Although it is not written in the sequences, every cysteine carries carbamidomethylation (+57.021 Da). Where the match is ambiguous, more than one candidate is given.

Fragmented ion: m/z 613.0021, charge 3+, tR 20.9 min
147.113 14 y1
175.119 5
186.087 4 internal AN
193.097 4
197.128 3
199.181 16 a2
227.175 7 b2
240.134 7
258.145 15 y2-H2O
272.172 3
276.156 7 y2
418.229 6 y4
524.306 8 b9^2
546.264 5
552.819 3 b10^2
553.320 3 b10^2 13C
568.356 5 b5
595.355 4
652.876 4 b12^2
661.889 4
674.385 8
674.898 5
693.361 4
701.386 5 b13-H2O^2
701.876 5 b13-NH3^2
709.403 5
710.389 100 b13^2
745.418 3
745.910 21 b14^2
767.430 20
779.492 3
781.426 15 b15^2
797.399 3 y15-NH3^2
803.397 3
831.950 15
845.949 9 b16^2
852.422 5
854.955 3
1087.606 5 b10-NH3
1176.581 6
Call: LIANRPRPEGISDAAEK 0.99
PTMs: none
Matched intensity: 69%
Protein match: Methylenetetrahydrofolate dehydrogenase [NAD(+)] (MMYC01_209382, A0A175VQ60)
Residues: 313-329
Precursor neutral mass: 1835.984 Da
Stretches of unproven order: A3-R5, P6-E9, I11-S12

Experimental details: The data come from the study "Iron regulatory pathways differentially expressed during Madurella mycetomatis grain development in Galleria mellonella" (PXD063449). Sampled organism(s): Madurella mycetomatis. Recorded for this sample: strain: MM55; material: mycelia; treatment: iron limitation; time: 7 days; medium: iron-deplete yeast nitrogen base with glucose and glutamine, pH 6.5; extract: SDS lysate, FASP tryptic digest. Enzymatic digestion was performed using trypsin. Mass spectrometer: Q Exactive. Fragmentation method: HCD.